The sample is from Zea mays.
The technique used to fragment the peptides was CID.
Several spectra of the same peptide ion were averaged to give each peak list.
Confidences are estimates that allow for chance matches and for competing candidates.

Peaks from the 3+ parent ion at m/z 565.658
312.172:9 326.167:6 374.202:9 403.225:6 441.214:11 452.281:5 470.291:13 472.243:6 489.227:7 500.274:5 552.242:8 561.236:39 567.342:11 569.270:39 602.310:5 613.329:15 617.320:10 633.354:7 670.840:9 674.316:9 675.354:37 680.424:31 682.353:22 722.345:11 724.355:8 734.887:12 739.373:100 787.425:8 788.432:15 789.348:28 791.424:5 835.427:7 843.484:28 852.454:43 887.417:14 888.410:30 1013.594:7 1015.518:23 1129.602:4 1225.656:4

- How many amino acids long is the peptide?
  14 residues in total.

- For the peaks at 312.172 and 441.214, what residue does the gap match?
  The separation is 129.042, consistent with glutamate (E) at residue mass 129.043.

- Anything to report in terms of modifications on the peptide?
  Negative.

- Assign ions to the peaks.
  [(312.172, "y(2) +HR"), (441.214, "y(3) +E"), (569.270, "y(4) +Q"), (682.353, "y(5) +L"), (739.373, "y(6) +G"), (852.454, "y(7) +L"), (1015.518, "y(8) +Y"), (1225.656, "y(10) +PL"), (613.329, "y(10)(2+)"), (670.840, "y(11)(2+) +D"), (734.887, "y(12)(2+) +K"), (791.424, "y(13)(2+) +L"), (470.291, "b(4)"), (567.342, "b(5) +P"), (680.424, "b(6) +L"), (843.484, "b(7) +Y"), (1013.594, "b(9) +LG"), (552.242, "y(4)-17"), (722.345, "y(6)-17"), (835.427, "y(7)-17"), (452.281, "b(4)-18"), (326.167, "DPL internal"), (374.202, "PLY internal"), (489.227, "DPLY internal")]

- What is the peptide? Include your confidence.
  LLKDPLYLGLQEHR
Assignment confidence: 99%

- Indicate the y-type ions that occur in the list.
  y2, y3, y4, y5, y6, y7, y8, y10, y11, y12 and y13.

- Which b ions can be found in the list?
  b4, b5, b6, b7 and b9.

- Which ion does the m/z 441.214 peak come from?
  That peak, m/z 441.214, is y(3): the last 3 residues (EHR), charge 1+.

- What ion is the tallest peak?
  The signal at m/z 739.373 corresponds to y(6), namely the last 6 residues (GLQEHR), charge 1+.